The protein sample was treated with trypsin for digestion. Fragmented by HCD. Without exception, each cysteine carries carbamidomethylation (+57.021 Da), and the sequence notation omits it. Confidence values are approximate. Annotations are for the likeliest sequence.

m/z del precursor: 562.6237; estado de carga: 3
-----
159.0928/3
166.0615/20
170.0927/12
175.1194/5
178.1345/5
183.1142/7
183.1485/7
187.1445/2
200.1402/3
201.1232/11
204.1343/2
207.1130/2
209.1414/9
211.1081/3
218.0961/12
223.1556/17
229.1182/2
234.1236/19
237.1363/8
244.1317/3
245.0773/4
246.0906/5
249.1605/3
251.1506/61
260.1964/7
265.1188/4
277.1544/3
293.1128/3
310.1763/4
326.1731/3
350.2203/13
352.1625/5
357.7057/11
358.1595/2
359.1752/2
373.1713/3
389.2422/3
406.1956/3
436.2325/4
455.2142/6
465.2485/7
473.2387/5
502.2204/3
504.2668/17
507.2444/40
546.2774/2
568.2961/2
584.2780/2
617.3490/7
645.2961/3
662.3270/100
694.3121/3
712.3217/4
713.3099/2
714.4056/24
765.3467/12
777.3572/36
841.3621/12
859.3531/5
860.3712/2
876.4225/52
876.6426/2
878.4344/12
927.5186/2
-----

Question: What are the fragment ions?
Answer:
* 260.1964 = y2
* 389.2422 = y3
* 504.2668 = y4
* 617.3490 = y5
* 714.4056 = y6
* 357.7057 = y6^2
* 229.1182 = b2
* 358.1595 = b3
* 211.1081 = b2-18
* 712.3217 = b6-18
* 841.3621 = b7-18
* 201.1232 = a2

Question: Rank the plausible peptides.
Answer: EVEDKEEIPIN[+0.9840]ELK (high)

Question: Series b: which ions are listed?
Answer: b2 and b3.

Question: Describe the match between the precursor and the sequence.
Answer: m/z calculated: 562.6208. Resulting error: +5.1 ppm.